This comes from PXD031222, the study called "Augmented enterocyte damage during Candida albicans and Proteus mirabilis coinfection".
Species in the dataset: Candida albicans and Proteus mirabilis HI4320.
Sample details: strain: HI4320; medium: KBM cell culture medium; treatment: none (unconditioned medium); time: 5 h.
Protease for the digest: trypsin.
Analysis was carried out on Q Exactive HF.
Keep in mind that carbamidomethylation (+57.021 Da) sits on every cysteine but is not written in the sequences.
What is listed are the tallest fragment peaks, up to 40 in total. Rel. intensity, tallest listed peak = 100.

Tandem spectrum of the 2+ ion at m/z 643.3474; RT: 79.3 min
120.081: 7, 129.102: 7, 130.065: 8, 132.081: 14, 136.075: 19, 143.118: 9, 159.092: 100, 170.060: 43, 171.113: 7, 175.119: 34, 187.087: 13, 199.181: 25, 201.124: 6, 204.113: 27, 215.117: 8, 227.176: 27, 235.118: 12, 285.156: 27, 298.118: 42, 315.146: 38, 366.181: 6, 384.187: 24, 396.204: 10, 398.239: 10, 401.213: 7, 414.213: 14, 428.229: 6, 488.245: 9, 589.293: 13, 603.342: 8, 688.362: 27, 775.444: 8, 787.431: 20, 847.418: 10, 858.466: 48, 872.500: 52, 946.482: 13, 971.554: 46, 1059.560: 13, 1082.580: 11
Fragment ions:
143.118: AV-28 internal
159.092: imm. W
171.113: AV internal
175.119: y1
201.124: VT internal
298.118: b2-17
315.146: b2
384.187: y3-17
401.213: y3
428.229: b3
488.245: y4
589.293: y5
688.362: y6
787.431: y7
858.466: y8
971.554: y9
1082.580: y10-17
Proposed peptides:
1. WQIAVVTSPER | 0.99
Mods: none; Calculated monoisotopic mass: 1284.6826 Da; Bond coverage: 8 of 10; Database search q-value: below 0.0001; Taxon: Proteus mirabilis; Observed mass: 1284.680 Da; Residues the ladder does not order: W1-Q2, P9-E10